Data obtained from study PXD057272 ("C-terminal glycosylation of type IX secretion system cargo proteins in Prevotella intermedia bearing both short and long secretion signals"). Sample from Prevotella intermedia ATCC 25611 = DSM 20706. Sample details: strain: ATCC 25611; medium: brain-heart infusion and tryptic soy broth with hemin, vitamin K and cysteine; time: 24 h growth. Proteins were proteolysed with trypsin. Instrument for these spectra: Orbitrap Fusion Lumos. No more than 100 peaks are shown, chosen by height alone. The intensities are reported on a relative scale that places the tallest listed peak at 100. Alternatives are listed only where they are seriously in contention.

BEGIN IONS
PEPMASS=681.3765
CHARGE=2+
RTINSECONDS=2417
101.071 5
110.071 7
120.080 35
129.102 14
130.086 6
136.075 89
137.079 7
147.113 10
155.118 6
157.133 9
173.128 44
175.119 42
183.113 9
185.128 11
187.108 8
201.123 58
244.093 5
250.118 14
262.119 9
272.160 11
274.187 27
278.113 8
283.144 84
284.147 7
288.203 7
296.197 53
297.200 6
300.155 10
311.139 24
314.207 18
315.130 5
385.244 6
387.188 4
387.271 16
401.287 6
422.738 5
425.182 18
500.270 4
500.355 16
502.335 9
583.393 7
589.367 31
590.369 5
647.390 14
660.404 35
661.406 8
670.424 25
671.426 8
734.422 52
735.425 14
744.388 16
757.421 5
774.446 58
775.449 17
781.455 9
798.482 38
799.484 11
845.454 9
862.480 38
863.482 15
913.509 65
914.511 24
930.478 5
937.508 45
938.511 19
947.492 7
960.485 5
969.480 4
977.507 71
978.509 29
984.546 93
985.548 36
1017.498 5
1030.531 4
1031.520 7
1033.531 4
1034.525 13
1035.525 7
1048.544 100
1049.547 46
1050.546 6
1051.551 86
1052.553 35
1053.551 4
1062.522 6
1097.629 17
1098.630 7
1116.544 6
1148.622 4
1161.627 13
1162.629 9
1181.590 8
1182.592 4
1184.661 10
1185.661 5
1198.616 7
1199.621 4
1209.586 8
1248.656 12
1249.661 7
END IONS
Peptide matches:
- LSIADQSM[Oxidation]LIVR [99%]
Molecular formula: C58H104N16O19S
Calculated mass: 1360.7384 Da
Precursor error: +0.0 ppm
Matched intensity: 57%
Residues whose order the peaks leave open: none
Peaks accounted for: immonium Q (101.071); a2 (173.128); y1 (175.119); b2-H2O (183.113); b2 (201.123); internal SIA (272.160); y2 (274.187); b3-H2O (296.197); b3-H2O+i (297.200); internal IAD (300.155); b3 (314.207); internal ADQ (315.130); b4 (385.244); internal SIAD (387.188); y3 (387.271); y7-H2O^2 (422.738); b5 (500.270); y4 (500.355); y5-CH4SO (583.393); y5 (647.390); y6-CH4SO (670.424); y6-CH4SO+i (671.426); y6 (734.422); y6+i (735.425); y7-CH4SO (798.482); y7-CH4SO+i (799.484); y7-NH3 (845.454); y7 (862.480); y7+i (863.482); y8-CH4SO (913.509); y8-CH4SO+i (914.511); y8-NH3 (960.485); y8 (977.507); y8+i (978.509); y9-CH4SO (984.546); y9-CH4SO+i (985.548); y9-H2O (1030.531); y9-NH3 (1031.520); y9 (1048.544); y9+i (1049.547); y9+2i (1050.546); y10-CH4SO (1097.629); y10-CH4SO+i (1098.630); y10 (1161.627); y10+i (1162.629); y11-CH4SO (1184.661); y11-CH4SO+i (1185.661); y11 (1248.656); y11+i (1249.661)
Likely also present: YFNYNASTILR (2+, m/z 681.34): y2 (288.203); b2 (311.139); y3 (401.287); b3 (425.182); y4 (502.335); y5 (589.367); y6 (660.404); y7 (774.446); y8 (937.508); y9 (1051.551); y10 (1198.616)